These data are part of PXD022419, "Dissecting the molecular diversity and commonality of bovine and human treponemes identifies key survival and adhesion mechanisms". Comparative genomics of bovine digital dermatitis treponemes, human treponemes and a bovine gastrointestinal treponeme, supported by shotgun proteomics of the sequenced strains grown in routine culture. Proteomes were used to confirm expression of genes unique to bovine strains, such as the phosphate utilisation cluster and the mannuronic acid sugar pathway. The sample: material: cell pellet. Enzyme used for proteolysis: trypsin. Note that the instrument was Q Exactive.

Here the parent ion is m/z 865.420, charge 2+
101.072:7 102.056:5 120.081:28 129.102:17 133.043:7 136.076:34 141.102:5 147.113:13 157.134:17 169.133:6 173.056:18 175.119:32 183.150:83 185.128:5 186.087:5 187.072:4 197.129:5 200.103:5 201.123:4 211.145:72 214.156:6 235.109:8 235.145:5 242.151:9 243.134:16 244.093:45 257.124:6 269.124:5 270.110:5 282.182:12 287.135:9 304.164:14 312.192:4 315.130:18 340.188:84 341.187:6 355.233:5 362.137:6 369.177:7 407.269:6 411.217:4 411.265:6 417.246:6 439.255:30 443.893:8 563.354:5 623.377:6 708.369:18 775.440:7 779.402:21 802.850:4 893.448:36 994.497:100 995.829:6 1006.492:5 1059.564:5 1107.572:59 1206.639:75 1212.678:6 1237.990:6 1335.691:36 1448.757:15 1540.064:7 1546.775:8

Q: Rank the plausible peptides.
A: DGAAYVFC(cam)APDGVFLK (99%)

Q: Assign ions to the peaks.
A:
120.08,immonium F
129.10,y1-H2O
133.04,immonium C(cam)
136.08,immonium Y
147.11,y1
173.06,b2
244.09,b3
287.14,a4
315.13,b4
407.27,y3
563.35,y5
708.37,y12++
775.44,y7
779.40,y14++
1006.49,y9

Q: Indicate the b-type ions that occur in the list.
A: b2, b3 and b4.